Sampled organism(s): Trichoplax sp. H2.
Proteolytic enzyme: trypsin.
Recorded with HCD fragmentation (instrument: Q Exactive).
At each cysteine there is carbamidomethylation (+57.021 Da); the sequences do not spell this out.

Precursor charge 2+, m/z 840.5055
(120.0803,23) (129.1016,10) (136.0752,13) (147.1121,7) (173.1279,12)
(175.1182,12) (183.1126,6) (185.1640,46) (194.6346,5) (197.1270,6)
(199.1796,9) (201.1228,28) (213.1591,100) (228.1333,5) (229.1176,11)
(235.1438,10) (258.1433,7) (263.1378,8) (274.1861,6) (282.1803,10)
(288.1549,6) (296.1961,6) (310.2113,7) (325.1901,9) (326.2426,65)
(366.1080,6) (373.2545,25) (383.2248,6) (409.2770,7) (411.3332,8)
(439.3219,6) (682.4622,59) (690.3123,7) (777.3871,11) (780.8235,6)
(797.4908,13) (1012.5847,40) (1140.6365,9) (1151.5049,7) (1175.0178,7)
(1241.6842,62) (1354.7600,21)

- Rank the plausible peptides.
  IVIITQSQDPVIVVR 0.99

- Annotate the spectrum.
  * 175.1182 = y1+
* 185.1640 = a2+
* 197.1270 = internal-PV
* 213.1591 = b2+
* 274.1861 = y2+
* 310.2113 = internal-PVI
* 326.2426 = b3+
* 373.2545 = y3+
* 409.2770 = internal-PVIV
* 411.3332 = a4+
* 439.3219 = b4+
* 682.4622 = y6+
* 797.4908 = y7+
* 1012.5847 = y9+
* 1140.6365 = y10+
* 1241.6842 = y11+
* 1354.7600 = y12+

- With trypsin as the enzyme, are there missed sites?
  None were missed.

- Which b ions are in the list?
  b2, b3 and b4.

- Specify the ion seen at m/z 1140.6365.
  That peak, m/z 1140.6365, is y10+: the last 10 residues (QSQDPVIVVR), charge 1+.

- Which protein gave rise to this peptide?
  Adenosine kinase (TRIADDRAFT_50549, B3S1W1, Trichoplax adhaerens), residues 261 to 275.